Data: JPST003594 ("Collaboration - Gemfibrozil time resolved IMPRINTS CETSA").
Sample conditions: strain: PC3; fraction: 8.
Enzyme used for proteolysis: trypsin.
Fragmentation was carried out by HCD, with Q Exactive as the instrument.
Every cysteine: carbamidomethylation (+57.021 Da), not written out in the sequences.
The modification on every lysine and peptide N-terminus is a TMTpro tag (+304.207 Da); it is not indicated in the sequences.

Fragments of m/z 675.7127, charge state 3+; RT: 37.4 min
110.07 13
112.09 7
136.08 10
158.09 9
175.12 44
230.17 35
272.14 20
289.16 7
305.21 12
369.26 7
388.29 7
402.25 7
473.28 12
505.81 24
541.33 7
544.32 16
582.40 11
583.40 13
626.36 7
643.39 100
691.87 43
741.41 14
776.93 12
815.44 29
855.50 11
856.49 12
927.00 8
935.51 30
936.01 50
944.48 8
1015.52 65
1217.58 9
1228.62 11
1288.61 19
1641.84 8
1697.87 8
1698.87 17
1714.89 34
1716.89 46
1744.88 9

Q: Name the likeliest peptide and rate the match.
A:
  KASDAEGDVAALNR (almost certain)

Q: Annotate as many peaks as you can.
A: 175.12 (y1), 289.16 (y2), 402.25 (y3), 473.28 (y4), 544.32 (y5), 643.39 (y6), 815.44 (y8), 944.48 (y9), 1015.52 (y10), 1217.58 (y12), 1288.61 (y13), 369.26 (b1 2+), 505.81 (b4 2+), 541.33 (b5 2+), 691.87 (b8 2+), 741.41 (b9 2+), 776.93 (b10 2+), 158.09 (y1-NH3), 272.14 (y2-NH3), 626.36 (y6-NH3), 112.09 (R-NH3 immonium), 305.21 (tag ion)

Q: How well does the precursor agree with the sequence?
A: Theoretical m/z = 675.7122, thus error = +0.7 ppm.

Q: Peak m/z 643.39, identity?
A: The annotation at m/z 643.39 is y6, which stands for the last 6 residues (VAALNR), charge 1+.